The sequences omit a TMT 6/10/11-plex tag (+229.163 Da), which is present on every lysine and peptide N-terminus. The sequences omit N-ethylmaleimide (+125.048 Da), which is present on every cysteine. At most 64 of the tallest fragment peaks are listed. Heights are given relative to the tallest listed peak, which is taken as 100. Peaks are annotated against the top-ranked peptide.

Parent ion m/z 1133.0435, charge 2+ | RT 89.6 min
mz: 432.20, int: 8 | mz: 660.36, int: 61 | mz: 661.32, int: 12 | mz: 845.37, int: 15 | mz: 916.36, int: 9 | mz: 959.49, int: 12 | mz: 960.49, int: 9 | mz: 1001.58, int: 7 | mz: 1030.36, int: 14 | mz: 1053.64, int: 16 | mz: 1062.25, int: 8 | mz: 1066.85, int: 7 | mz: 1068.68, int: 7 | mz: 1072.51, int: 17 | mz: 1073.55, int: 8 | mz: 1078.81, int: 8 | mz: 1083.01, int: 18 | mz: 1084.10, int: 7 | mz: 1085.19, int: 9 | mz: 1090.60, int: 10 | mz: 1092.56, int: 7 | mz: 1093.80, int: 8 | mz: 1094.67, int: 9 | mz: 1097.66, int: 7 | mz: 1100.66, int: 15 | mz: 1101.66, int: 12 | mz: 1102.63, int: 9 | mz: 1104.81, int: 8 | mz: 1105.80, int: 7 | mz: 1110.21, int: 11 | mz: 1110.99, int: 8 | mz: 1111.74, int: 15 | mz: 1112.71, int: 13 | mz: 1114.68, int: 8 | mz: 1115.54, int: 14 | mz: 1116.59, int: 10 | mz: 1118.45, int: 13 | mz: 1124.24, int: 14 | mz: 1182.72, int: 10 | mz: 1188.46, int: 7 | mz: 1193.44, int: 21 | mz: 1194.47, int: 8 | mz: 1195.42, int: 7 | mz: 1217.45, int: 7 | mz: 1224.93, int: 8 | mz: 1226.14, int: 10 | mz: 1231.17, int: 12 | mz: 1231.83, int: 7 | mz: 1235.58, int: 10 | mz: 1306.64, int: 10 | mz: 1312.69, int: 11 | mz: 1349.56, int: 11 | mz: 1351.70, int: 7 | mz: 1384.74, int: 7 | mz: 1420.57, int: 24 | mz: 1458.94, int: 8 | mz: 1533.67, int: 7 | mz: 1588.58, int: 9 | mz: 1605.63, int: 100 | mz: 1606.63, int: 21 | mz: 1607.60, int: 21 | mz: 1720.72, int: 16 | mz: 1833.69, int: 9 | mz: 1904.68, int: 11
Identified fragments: 432.20 -> b2, 660.36 -> b4, 661.32 -> b4 iso1, 845.37 -> b6 or y5, 916.36 -> y6, 959.49 -> b7, 960.49 -> b7 iso1, 1030.36 -> y7, 1072.51 -> b8, 1073.55 -> b8 iso1, 1124.24 -> precursor-18^2, 1193.44 -> y8, 1194.47 -> y8 iso1, 1217.45 -> b9-18, 1235.58 -> b9, 1306.64 -> y9, 1349.56 -> b10, 1420.57 -> y10, 1588.58 -> y12-17, 1605.63 -> y12, 1606.63 -> y12 iso1, 1720.72 -> y13, 1833.69 -> y14, 1904.68 -> y15
Likeliest peptide: MALDGQNIYNACCTLR
ID confidence: almost certain, 99%
Modified residues: only the fixed ones
Elemental formula: C93[13C]4H154N25[15N]O30S3
Matched intensity: 52%
Bond coverage: 9 of 15
From protein: Polypyrimidine tract-binding protein 3 (Ptbp3, Q8BHD7)
Residues: 208-223
Species: Mus musculus
Order not shown by the fragments: G5-Q6, A11-R16

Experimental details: Species: Mus musculus. The digestion used trypsin. Run on LTQ Orbitrap Velos, fragmented with CID. Low-resolution MS/MS; allow 0.5 m/z on fragment masses.